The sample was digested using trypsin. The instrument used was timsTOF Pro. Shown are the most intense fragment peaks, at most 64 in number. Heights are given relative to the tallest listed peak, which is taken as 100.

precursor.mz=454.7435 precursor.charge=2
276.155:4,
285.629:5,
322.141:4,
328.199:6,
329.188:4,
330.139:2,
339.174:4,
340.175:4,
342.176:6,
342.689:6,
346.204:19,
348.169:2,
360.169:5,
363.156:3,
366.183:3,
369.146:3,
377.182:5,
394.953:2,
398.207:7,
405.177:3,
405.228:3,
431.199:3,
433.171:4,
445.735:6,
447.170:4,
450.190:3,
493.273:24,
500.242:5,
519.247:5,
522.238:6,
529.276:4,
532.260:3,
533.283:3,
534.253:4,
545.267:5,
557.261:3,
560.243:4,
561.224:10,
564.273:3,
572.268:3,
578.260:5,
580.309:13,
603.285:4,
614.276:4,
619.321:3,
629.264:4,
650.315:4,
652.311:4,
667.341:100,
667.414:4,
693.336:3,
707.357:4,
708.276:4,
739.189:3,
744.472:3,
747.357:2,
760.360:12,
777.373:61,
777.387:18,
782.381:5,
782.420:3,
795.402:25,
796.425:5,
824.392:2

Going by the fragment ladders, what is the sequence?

The 2+ precursor ion, m/z 454.7435, has neutral mass 907.472 Da.

We read the y series from the C-terminus, starting from water plus a proton (19.018):
y 346.204: +327.186 = a stretch of undetermined residues
y 493.273: +147.069 = F
y 580.309: +87.036 = S
y 667.341: +87.032 = S
y 795.402: +128.061 = Q
Delta (MH+ - last y): 113.08 = L/I

These steps get as far as LQSSF[327.186 Da], leaving the gaps open. L stands for leucine or isoleucine, which have the same mass.

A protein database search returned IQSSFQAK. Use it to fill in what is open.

327.186: QAK, 327.191 by calculation
Total: 907.476 Da calculated, 907.472 Da from the precursor.

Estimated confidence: firm
Identified fragments: 322.141 internal-SSF; 328.199 y3-H2O; 329.188 b3; 346.204 y3; 398.207 y7²⁺; 445.735 p-H2O²⁺; 493.273 y4; 545.267 b5-H2O; 580.309 y5; 650.315 y6-NH3; 667.341 y6; 777.387 y7-H2O; 795.402 y7